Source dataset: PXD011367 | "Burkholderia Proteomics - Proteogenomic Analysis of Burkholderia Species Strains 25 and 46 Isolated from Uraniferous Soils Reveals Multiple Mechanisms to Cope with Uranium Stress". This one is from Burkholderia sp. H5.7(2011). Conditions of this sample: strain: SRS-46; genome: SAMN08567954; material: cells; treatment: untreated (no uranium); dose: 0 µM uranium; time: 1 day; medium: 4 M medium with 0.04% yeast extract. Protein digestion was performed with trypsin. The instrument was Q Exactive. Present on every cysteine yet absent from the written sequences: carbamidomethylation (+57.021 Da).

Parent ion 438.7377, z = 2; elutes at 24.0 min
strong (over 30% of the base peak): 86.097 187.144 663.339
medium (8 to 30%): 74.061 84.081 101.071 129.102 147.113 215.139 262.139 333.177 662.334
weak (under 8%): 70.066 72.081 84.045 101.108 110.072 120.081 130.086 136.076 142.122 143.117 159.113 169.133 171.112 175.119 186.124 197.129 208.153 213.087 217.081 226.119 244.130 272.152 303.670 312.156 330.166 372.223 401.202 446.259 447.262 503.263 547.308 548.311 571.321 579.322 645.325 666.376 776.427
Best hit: TIDTIADK [very high, 99%]
Monoisotopic mass: 875.4600 Da; Share of listed intensity explained: 67%; Bond coverage: 6 of 7; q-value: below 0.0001; Residues whose order the peaks leave open: T1-I2
Explained peaks: a2 = 187.144, imm. L/I = 86.097, y1-18 = 129.102, b2 = 215.139, a1 = 74.061, y3 = 333.177, y6 = 662.334, imm. K-17 = 84.081, y2 = 262.139, y1 = 147.113, b3-18 = 312.156, b3 = 330.166, y5 = 547.308, int. DT = 217.081, y1-17 = 130.086, y4 = 446.259, int. DTIA = 401.202, b2-18 = 197.129, y2-18 = 244.130, imm. K = 101.108